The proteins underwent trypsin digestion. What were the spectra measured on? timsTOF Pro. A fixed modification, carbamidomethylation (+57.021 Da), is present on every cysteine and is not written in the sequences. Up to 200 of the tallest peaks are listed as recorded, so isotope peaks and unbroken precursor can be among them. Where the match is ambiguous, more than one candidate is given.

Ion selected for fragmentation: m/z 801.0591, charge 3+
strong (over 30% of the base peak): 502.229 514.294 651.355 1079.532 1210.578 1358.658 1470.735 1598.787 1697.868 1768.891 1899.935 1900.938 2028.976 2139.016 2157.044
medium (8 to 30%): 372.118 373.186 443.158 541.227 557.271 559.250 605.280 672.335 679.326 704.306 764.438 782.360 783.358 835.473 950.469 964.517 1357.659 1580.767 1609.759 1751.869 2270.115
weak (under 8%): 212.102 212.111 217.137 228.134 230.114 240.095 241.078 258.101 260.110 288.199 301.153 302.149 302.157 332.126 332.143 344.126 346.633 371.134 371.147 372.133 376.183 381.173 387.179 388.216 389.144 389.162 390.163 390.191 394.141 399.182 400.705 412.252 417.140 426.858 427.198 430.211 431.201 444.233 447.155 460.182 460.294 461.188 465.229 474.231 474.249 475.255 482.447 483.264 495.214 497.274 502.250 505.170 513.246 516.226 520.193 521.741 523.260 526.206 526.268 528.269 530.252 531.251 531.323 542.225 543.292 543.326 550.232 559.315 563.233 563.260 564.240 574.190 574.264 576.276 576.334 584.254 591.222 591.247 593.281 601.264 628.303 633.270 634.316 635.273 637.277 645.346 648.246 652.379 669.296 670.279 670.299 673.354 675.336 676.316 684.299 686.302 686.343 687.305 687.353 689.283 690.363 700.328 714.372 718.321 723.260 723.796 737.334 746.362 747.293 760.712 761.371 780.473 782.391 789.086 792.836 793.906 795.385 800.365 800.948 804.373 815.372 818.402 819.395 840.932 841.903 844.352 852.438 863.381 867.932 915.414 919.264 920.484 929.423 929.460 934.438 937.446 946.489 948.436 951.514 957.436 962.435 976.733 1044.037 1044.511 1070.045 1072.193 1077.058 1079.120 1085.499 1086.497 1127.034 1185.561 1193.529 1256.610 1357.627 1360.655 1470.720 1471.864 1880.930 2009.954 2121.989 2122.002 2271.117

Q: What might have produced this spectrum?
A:
1. MIQEMAVQLFMDEALHPELR | firm

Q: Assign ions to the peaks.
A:
* 217.137 = a2
* 228.134 = int VQ
* 288.199 = y2
* 302.149 = int MAV
* 332.126 = int EMA
* 371.134 = int QEM-H2O
* 373.186 = b3
* 389.144 = int QEM
* 394.141 = int FMD
* 412.252 = int AVQL
* 430.211 = int MAVQ
* 447.155 = int MDEA
* 460.182 = int QEMA
* 474.249 = y8-NH3^2+
* 497.274 = y4-NH3
* 502.229 = b4
* 514.294 = y4
* 633.270 = b5
* 651.355 = y5
* 676.316 = a6
* 679.326 = y11^2+
* 686.302 = b6-H2O
* 687.305 = b6-H2O iso1
* 704.306 = b6
* 764.438 = y6
* 795.385 = parent-NH3^3+
* 835.473 = y7
* 950.469 = y16^2+
* 964.517 = y8
* 1044.511 = b9
* 1079.532 = y9
* 1127.034 = y19-NH3^2+
* 1210.578 = y10
* 1357.659 = y11
* 1470.735 = y12
* 1580.767 = y13-H2O
* 1598.787 = y13
* 1697.868 = y14
* 1751.869 = y15-NH3
* 1768.891 = y15
* 1899.935 = y16
* 1900.938 = y16 iso1
* 2028.976 = y17
* 2139.016 = y18-H2O
* 2157.044 = y18
* 2270.115 = y19
* 2271.117 = y19 iso1

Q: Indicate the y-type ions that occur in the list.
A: y2, y4, y5, y6, y7, y8, y9, y10, y11, y12, y13, y14, y15, y16, y17, y18 and y19.

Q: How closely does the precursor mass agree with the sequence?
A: Error -3.5 ppm vs. calculated m/z 801.0619.

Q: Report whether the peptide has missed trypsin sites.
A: There are none.